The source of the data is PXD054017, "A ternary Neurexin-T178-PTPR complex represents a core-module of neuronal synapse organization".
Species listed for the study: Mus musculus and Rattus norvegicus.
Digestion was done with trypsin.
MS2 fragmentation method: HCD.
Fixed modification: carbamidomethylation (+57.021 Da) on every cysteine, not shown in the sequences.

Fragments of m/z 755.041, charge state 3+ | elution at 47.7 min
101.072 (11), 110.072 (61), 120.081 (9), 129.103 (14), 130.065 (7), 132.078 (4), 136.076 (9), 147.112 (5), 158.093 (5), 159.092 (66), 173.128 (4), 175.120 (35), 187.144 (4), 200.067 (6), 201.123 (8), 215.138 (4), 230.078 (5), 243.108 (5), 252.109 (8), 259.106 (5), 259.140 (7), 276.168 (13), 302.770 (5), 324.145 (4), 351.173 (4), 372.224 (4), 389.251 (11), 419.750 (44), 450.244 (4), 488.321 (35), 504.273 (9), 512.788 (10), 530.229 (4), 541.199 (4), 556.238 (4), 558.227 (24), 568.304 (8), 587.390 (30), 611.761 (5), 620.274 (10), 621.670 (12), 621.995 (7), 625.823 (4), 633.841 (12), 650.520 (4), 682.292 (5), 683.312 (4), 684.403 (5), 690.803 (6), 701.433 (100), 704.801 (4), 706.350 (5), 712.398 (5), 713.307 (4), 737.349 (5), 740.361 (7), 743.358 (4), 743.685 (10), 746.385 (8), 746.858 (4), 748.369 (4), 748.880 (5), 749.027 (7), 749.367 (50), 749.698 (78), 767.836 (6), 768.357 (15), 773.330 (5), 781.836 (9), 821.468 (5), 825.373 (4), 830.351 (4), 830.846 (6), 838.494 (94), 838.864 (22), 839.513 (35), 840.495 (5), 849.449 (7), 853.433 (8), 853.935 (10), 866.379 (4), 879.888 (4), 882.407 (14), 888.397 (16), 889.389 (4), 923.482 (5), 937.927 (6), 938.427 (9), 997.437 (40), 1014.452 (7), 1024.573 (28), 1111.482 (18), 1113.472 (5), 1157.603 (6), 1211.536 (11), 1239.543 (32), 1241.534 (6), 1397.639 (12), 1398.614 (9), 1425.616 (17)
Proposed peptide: [Formyl]-GNSDRPLNDNQWHNVVITR
Probability correct: 75%
Could also be: anything else 25%
Fragment assignments: {"Imm-Q": 101.07, "Imm-H": 110.07, "y(1)-NH3": 158.09, "Imm-W": 159.09, "y(1)": 175.12, "internal IT-CO": 187.14, "b(2)": 200.07, "internal IT": 215.14, "internal ND": 230.08, "internal NQ": 243.11, "internal HN": 252.11, "a(3)": 259.11, "y(2)-NH3": 259.14, "y(2)": 276.17, "internal WH": 324.15, "y(3)-NH3": 372.22, "y(3)": 389.25, "y(7)²⁺": 419.75, "internal HNVV": 450.24, "y(4)": 488.32, "y(8)-NH3²⁺": 504.27, "y(8)²⁺": 512.79, "a(5)": 530.23, "b(5)-NH3": 541.20, "b(10)²⁺": 556.24, "b(5)": 558.23, "y(9)-NH3²⁺": 568.30, "y(5)": 587.39, "b(11)-NH3²⁺": 611.76, "b(11)²⁺": 620.27, "y(10)²⁺": 633.84, "y(6)-NH3": 684.40, "y(6)": 701.43, "b(12)-NH3²⁺": 704.80, "b(12)²⁺": 713.31, "y(12)²⁺": 748.37, "precursor-H2O³⁺": 749.03, "precursor-NH3³⁺": 749.37, "precursor-NH3³⁺ M+1": 749.70, "b(7)": 768.36, "b(13)-NH3²⁺": 773.33, "b(13)²⁺": 781.84, "y(7)-NH3": 821.47, "b(14)-NH3²⁺": 830.35, "b(14)-NH3²⁺ M+1": 830.85, "y(7)": 838.49, "b(14)²⁺": 838.86, "y(14)²⁺": 853.43, "y(14)²⁺ M+1": 853.94, "b(15)-NH3²⁺": 879.89, "b(8)": 882.41, "b(15)²⁺": 888.40, "b(16)²⁺": 937.93, "b(16)²⁺ M+1": 938.43, "b(9)": 997.44, "y(8)": 1024.57, "b(10)": 1111.48, "a(11)": 1211.54, "b(11)": 1239.54, "b(12)": 1425.62}